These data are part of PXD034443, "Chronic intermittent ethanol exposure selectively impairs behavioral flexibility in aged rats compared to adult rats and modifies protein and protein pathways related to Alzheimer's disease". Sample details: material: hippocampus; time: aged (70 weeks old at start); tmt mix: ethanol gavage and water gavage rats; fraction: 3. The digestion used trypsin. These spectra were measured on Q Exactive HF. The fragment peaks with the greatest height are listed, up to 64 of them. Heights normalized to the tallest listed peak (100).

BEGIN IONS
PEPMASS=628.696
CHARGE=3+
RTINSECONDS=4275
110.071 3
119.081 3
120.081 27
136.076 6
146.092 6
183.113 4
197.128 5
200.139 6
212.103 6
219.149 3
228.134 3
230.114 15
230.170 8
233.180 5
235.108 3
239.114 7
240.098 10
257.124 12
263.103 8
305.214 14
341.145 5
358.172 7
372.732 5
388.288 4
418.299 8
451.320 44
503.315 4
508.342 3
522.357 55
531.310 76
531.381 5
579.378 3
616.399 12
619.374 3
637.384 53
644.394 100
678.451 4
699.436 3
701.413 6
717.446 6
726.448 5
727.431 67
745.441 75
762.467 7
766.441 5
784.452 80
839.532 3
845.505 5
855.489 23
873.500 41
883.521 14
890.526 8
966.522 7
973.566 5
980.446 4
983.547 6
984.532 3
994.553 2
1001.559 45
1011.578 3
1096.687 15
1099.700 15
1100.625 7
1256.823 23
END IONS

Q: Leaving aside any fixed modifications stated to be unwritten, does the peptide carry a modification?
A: Yes. To report: a TMTpro tag on the N-terminus and a TMTpro tag on K11.

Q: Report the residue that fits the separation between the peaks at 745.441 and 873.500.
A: The spacing comes out at 128.059. That corresponds to glutamine (Q), residue mass 128.059.

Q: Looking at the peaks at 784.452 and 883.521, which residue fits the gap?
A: The residue mass of valine (V) is 99.068, which matches the gap of 99.069.

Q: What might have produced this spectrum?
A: [TMTpro]-PELTQQVFDAK[TMTpro]
Reliability: 0.99

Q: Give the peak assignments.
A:
immonium F 120.08
int QV-CO 200.14
int TQ-H2O 212.10
int QV 228.13
int TQ 230.11
int FD-CO 235.11
int QQ 257.12
int FD 263.10
whole tag 305.21
int TQQ 358.17
y1 451.32
a2 503.32
y2 522.36
b2 531.31
a3 616.40
y3-H2O 619.37
y3 637.38
b3 644.39
a4 717.45
b4-H2O 727.43
b4 745.44
y4-H2O 766.44
y4 784.45
a5 845.51
b5-H2O 855.49
b5 873.50
y5 883.52
a6 973.57
b6-H2O 983.55
b6-NH3 984.53
y6-NH3 994.55
b6 1001.56
y6 1011.58
b7 1100.63

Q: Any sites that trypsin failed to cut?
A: There are none.

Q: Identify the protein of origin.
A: Tubulin beta-5 chain (Tubb5, P69897), residues 287 to 297.

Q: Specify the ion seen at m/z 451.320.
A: Peak at m/z 451.320, assigned y1: the last residue (K), charge 1+.